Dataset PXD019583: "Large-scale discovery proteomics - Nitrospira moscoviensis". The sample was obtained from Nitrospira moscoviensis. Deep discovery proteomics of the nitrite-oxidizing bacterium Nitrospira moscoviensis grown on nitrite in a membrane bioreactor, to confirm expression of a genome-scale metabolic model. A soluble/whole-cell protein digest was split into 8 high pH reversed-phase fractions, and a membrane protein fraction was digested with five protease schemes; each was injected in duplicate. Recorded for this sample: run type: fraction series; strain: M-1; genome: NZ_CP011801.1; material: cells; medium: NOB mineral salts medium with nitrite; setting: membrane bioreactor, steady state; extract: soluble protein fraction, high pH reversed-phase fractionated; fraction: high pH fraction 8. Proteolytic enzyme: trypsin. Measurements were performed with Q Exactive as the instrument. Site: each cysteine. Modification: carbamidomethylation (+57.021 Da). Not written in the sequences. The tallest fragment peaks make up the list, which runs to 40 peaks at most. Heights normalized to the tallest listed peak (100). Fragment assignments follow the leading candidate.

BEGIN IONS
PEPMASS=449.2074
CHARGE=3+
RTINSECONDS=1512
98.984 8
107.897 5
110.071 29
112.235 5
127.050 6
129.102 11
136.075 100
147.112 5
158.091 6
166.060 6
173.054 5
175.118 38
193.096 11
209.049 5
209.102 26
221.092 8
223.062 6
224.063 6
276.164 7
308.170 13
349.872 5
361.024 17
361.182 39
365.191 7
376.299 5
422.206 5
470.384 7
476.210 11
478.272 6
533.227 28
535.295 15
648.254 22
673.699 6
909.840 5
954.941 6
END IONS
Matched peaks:
- 175.118: y1 +R
- 361.182: y3 +AD
- 476.210: y4 +D
- 533.227: y5 +G
- 648.254: y6 +D
- 209.102: b2 +AH
- 308.170: b3 +V
- 365.191: b4 +G
- 478.272: b5 +I
- 535.295: b6 +G
- 158.091: y1-NH3
- 173.054: internal DG
- 193.096: internal GY-CO
- 221.092: internal GY
- 110.071: Imm-H
- 136.075: Imm-Y
What it could be: {"AHVGIGYDGDADR": "99%"}
Modifications: none; Molecular formula: C56H84N18O21; Error: -4.1 ppm; Share of listed intensity explained: 74%; Bond coverage: 10 of 12; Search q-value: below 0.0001; Protein match: Bifunctional Phosphomannomutase/phosphoglucomutase (manB, A0A0K2GFY5); Position in protein: 227-239; Organism: Nitrospira moscoviensis; Order taken from the database: A1-H2, A11-D12